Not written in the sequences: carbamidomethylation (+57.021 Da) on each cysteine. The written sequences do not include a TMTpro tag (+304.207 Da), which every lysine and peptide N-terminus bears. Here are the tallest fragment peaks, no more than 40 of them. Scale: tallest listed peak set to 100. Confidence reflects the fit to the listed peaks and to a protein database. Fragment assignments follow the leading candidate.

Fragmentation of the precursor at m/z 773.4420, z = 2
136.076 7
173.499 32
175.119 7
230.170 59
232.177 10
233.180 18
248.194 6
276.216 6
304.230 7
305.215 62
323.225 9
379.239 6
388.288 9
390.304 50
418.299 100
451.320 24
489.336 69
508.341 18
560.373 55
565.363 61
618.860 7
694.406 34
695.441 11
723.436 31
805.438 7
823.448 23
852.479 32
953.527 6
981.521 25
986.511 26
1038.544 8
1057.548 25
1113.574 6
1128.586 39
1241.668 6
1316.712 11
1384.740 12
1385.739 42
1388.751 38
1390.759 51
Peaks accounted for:
ion	m/z
y1	451.32
y2	508.34
y3	565.36
y4	694.41
y5	823.45
y6	986.51
y7	1057.55
y8	1128.59
b1	418.30
b2	489.34
b3	560.37
b4	723.44
b5	852.48
b6	981.52
b7	1038.54
y5-H2O	805.44
a1	390.30
a4	695.44
a6	953.53
imm. Y	136.08
intact tag	305.22
Proposed sequence: IAAYEEGGK, secure
PTMs: only the fixed ones | Elemental formula: C57[13C]14H114N12[15N]4O21 | Theoretical neutral mass: 1544.8696 Da | Error: -0.1 ppm | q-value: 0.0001 | Protein: 1-phosphatidylinositol 4,5-bisphosphate phosphodiesterase beta-1 (Plcb1, P10687) | Position in protein: 747-755 | Neutral mass: 1544.869 Da | Order taken from the database: none

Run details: The sample under study is from Rattus norvegicus. Sample details: material: whole brain. The sample was digested using trypsin. Spectra were recorded on Orbitrap Fusion using HCD fragmentation.